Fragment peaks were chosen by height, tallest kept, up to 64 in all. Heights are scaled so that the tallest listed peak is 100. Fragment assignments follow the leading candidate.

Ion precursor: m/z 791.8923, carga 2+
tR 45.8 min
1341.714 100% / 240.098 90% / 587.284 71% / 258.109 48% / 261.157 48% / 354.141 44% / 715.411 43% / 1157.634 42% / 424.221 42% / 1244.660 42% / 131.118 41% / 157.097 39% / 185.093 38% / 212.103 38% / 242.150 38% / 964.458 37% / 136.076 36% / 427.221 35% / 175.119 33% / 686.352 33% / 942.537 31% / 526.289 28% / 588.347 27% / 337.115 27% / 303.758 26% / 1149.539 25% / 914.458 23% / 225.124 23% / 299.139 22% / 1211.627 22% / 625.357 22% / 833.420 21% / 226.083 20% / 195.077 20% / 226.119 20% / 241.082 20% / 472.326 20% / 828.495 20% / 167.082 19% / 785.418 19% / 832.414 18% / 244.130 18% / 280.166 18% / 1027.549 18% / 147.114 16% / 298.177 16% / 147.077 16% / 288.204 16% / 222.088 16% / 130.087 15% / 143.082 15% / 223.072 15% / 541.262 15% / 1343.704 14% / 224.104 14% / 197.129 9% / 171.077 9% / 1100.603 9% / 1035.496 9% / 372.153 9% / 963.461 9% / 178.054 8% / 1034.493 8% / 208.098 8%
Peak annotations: 240.098 -> b2-H2O, 587.284 -> y4, 258.109 -> b2, 261.157 -> y2, 354.141 -> b3-H2O, 424.221 -> y3, 136.076 -> immonium Y, 427.221 -> internal PSLE, 686.352 -> y5, 526.289 -> internal PSLEV, 914.458 -> y7, 1211.627 -> y10, 625.357 -> internal PSLEVV, 241.082 -> b2-NH3, 785.418 -> y6, 244.130 -> y2-NH3, 280.166 -> internal PSL-H2O, 1027.549 -> y8, 147.114 -> y1, 298.177 -> internal PSL, 130.087 -> y1-NH3, 372.153 -> b3
Peptide: EQNPSLEVVYYNK
P(correct): 99%
Monoisotopic mass: 1581.7675 Da | Error: +1.6 ppm | Matched intensity: 40% | Cleavages seen: 10 of 12 | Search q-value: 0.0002 | Protein: Sidoreflexin (SFXN3, A0A3Q2LUC2) | Protein positions: 340-352 | Species: Equus caballus

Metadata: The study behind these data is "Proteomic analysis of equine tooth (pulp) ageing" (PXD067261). The specimen is from Equus caballus. Label-free proteomics of horse cheek tooth dental pulp to characterise protein changes with ageing and dental disease. Teeth came from mature adult, old healthy and diseased (apical infection) horses, with old healthy teeth as age-matched controls for disease. The sample: material: dental pulp of cheek tooth; extract: guanidine hydrochloride extract. Digestion: trypsin. The measurements were made on Q Exactive HF.